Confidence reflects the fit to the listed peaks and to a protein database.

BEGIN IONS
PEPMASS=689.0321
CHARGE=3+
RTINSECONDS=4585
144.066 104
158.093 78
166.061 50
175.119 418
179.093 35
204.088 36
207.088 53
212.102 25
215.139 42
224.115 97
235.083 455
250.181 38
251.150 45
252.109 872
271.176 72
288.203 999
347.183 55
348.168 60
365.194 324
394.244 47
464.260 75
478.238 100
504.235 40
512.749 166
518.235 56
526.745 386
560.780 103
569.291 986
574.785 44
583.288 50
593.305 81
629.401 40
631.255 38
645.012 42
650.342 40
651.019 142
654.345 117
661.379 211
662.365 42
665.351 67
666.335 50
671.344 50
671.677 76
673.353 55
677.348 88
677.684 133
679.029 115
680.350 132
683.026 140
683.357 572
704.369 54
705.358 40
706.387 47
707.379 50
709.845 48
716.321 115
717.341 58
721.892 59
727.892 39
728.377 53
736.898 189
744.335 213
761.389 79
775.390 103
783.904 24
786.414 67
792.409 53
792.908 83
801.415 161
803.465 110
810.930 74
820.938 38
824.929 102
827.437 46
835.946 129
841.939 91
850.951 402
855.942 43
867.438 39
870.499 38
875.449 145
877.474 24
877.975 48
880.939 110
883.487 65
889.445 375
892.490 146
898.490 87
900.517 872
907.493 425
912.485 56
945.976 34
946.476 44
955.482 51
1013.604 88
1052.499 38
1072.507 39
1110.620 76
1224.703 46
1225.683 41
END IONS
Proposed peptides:
1. NHLVEIPPNLPSSLVELR plus a potassium ion in place of a proton (+37.956 Da), site not determined, probability 0.90
Precursor neutral mass: 2064.074 Da
Labelled peaks: 175.119 -> y1 | 288.203 -> y2 | 629.401 -> y5 | 803.465 -> y7 | 900.517 -> y8 | 1013.604 -> y9 | 1224.703 -> y11 | 661.379 -> y12^2 | 801.415 -> y14^2 | 850.951 -> y15^2 | 907.493 -> y16^2 | 651.019 -> y17^3 | 252.109 -> b2 | 365.194 -> b3 | 464.260 -> b4 | 631.255 -> b5 | 744.335 -> b6 | 1052.499 -> b9 | 526.745 -> b9^2 | 583.288 -> b10^2 | 775.390 -> b14^2 | 824.929 -> b15^2 | 889.445 -> b16^2 | 945.976 -> b17^2 | 158.093 -> y1-NH3 | 271.176 -> y2-NH3 | 883.487 -> y8-NH3 | 1110.620 -> y10-NH3 | 792.409 -> y14-H2O^2 | 792.908 -> y14-NH3^2 | 841.939 -> y15-H2O^2 | 898.490 -> y16-H2O^2 | 235.083 -> b2-NH3 | 347.183 -> b3-H2O | 348.168 -> b3-NH3 | 518.235 -> b9-NH3^2 | 574.785 -> b10-NH3^2 | 666.335 -> b12-H2O^2 | 709.845 -> b13-H2O^2 | 880.939 -> b16-NH3^2 | 224.115 -> a2 | 683.026 -> precursor-H2O^3 | 683.357 -> precursor-NH3^3 | 212.102 -> PN internal | 251.150 -> HL internal | 946.476 -> b17^2 M+1

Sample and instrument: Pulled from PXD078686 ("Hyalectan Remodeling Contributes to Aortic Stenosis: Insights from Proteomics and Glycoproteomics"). Sample origin: Homo sapiens. Recorded for this sample: material: aortic valve leaflet; extract: 4 M guanidine hydrochloride extract (core matrisome), deglycosylated. Enzyme: trypsin. Which instrument and fragmentation? Q Exactive HF and HCD.